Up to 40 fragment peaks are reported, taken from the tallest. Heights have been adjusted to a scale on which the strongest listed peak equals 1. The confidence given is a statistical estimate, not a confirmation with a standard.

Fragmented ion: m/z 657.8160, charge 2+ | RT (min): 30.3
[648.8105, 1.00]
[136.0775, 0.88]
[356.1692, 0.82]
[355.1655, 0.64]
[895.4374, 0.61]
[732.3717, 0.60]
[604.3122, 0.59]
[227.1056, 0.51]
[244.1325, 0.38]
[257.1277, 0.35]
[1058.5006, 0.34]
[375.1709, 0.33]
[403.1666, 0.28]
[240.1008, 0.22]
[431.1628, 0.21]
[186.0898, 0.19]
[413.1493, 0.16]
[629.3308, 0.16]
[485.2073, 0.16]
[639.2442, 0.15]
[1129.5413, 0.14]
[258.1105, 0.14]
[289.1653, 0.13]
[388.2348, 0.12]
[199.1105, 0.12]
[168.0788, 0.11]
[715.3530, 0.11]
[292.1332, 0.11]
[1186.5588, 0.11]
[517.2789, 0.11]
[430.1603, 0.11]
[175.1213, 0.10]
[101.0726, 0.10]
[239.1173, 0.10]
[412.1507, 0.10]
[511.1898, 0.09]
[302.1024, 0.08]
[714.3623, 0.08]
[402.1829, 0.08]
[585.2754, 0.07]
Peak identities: 101.0726 [a1] | 136.0775 [Y immonium] | 168.0788 [b2-H2O] | 175.1213 [y1] | 186.0898 [b2] | 239.1173 [b3-H2O] | 240.1008 [b3-NH3] | 257.1277 [b3] | 289.1653 [y2] | 292.1332 [int YQ] | 388.2348 [y3] | 402.1829 [b4-H2O] | 403.1666 [b4-NH3] | 517.2789 [y4] | 585.2754 [y10-NH3++] | 604.3122 [y5] | 648.8105 [precursor-H2O++] | 714.3623 [y6-H2O] | 732.3717 [y6] | 895.4374 [y7] | 1058.5006 [y8] | 1129.5413 [y9] | 1186.5588 [y10]
Proposed peptide: QGAYYQSEVNR - 99%
Chemical formula: C56H83N17O20 | Share of listed intensity explained: 60% | Bonds covered: 10 of 10 | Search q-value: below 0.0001 | Order not fixed by the main ion series: none

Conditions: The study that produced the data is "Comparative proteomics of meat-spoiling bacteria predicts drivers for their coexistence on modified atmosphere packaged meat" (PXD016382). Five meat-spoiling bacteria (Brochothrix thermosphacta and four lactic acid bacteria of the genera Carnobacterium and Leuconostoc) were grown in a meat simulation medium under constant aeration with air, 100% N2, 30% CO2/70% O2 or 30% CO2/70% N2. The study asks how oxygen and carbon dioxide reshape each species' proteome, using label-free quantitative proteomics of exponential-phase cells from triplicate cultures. Experimental condition: material: bacterial cells; medium: meat simulation medium; time: exponential growth phase. Cleaved with trypsin. The measurements used Q Exactive HF-X as the mass spectrometer and HCD for fragmentation.